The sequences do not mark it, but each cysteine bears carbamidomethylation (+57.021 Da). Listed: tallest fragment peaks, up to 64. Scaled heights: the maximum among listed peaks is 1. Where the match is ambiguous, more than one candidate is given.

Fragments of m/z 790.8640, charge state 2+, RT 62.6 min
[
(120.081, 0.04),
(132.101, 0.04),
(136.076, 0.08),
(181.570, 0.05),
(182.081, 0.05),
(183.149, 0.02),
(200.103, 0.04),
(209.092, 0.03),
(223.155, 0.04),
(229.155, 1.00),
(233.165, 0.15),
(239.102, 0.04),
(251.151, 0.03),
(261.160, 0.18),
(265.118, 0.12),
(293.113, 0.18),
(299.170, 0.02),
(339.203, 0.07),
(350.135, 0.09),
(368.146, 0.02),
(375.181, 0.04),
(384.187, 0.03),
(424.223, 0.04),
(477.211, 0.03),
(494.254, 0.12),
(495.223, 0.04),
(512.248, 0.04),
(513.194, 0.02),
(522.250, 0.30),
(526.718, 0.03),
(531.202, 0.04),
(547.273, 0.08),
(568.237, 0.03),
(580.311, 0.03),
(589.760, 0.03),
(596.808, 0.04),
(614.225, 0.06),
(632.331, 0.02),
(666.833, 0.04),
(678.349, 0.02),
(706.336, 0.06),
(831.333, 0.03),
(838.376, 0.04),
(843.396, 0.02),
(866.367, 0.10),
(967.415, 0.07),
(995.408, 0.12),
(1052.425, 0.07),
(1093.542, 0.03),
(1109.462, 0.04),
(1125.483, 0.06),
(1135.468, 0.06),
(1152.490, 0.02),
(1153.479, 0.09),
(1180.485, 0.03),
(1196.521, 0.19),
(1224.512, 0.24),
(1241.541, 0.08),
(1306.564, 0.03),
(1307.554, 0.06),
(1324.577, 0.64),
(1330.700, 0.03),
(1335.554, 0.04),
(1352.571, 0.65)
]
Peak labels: y1 +L (132.10); y2 +P (229.16); b3 +RSM (375.18); b4 +F (522.25); b6 +PS (706.34); b7 +C (866.37); b8 +E (995.41); b9 +G (1052.43); b9^2+ (526.72); b10 +T (1153.48); b11 +A (1224.51); b12 +Q (1352.57); y3-H2O (339.20); b10-H2O (1135.47); b10-H2O^2+ (568.24); b12-NH3 (1335.55); a4 (494.25); a7 (838.38); a8 (967.42); a10 (1125.48); a11 (1196.52); a12 (1324.58); int. AQ (200.10); imm. F (120.08)
Interpretation: RSMFPSCEGTAQPL [99%]
Formula: C66H105N19O22S2; Matched intensity: 67%; Bond coverage: 10 of 13; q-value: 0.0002; From protein: Cannabinoid receptor 1 (CNR1, P21554); Position in protein: 409-422; Neutral mass: 1579.713 Da

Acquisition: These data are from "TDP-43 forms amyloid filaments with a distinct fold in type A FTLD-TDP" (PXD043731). Origin (species): Homo sapiens. The peptides come from proteins digested with chymotrypsin. Note that the data were acquired on Orbitrap Eclipse with HCD fragmentation.